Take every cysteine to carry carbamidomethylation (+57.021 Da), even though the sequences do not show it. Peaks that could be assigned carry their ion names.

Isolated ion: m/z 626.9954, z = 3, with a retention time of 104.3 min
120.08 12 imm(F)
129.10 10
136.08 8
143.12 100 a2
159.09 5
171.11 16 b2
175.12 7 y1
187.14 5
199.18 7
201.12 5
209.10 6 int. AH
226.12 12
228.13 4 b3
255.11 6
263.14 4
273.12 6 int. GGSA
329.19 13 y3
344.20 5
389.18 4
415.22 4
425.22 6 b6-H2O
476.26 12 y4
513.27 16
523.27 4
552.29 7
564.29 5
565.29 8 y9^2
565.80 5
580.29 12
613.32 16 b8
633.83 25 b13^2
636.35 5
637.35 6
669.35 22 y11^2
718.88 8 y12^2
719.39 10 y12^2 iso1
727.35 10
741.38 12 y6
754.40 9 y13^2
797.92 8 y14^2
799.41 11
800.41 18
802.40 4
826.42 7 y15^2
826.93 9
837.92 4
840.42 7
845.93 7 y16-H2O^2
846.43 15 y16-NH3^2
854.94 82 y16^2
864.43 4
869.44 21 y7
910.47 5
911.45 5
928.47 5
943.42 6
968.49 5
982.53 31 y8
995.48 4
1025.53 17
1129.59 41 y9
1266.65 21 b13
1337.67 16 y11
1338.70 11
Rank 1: GIGGSAVAHFLQQHFGPR
Confidence: 0.99
Molecular formula: C85H127N27O22 | Monoisotopic mass: 1877.9649 Da | Mass error: -0.3 ppm | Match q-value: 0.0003 | Protein: Prenylcysteine oxidase 1-like (PCYOX1L, Q8NBM8) | Location: 35-52 | Organism: Homo sapiens | Precursor neutral mass: 1877.964 Da | Specificity: one end was not made by the enzyme | Order not shown by the fragments: G1-I2, G16-P17

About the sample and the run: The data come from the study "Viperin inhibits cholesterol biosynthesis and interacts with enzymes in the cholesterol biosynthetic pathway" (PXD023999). In terms of species, the sample is from Homo sapiens. The peptides result from digestion with trypsin. Measured on Orbitrap Fusion (HCD).